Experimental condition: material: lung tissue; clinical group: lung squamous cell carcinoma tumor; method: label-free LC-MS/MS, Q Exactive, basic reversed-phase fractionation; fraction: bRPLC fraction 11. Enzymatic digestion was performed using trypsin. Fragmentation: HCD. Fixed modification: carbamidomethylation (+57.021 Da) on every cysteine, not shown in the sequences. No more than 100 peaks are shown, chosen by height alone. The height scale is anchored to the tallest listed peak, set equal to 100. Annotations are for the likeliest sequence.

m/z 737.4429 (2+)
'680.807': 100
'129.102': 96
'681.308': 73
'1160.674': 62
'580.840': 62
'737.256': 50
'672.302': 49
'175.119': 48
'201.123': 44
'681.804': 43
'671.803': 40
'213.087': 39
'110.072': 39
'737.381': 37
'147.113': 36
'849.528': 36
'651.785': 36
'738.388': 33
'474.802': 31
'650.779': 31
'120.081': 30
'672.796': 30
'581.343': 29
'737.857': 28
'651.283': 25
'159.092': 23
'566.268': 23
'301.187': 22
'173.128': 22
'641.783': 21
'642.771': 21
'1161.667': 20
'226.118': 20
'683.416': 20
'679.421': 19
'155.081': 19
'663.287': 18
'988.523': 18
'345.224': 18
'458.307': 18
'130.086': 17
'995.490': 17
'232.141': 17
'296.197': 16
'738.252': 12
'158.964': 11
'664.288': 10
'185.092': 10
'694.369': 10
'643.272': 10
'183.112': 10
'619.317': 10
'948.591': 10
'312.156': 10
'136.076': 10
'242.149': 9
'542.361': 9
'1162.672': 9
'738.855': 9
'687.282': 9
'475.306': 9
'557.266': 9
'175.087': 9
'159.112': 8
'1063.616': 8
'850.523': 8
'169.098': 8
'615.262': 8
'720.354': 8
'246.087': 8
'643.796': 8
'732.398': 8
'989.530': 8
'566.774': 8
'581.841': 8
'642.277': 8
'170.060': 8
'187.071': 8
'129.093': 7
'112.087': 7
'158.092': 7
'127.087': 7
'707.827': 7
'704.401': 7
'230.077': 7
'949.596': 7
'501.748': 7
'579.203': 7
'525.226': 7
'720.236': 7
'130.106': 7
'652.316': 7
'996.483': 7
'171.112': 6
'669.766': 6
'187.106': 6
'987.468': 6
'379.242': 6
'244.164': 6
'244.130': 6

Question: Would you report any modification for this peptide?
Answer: The answer is no.

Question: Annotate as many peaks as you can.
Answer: 147.113 [y1+ +K]; 244.164 [y2+ +P]; 301.187 [y3+ +G]; 542.361 [y5+ +LK]; 679.421 [y6+ +H]; 849.528 [y8+ +GL]; 948.591 [y9+ +V]; 474.802 [y9++]; 1063.616 [y10+ +D]; 1160.674 [y11+ +P]; 580.840 [y11++]; 201.123 [b2+ +IS]; 129.102 [y1-H2O+]; 130.086 [y1-NH3+]; 183.112 [b2-H2O+]; 296.197 [b3-H2O+]; 173.128 [a2+]; 312.156 [internal PDV]; 379.242 [internal HLK]; 619.317 [internal PDVGLH]; 110.072 [Imm-H]; 130.106 [y1-H2O+ 13C]; 475.306 [y9++ 13C]; 581.343 [y11++ 13C]; 581.841 [y11++ 13C2]; 949.596 [y9+ 13C]

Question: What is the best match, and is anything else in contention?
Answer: ISIPDVGLHLKGPK, probability 99%

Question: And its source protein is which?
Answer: Neuroblast differentiation-associated protein AHNAK (AHNAK, Q09666), residues 1451 to 1464.

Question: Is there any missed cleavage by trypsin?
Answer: Number missed: 1, directly after K11.

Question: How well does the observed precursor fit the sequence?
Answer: The mass error is -0.2 ppm, as the calculated m/z is 737.4430.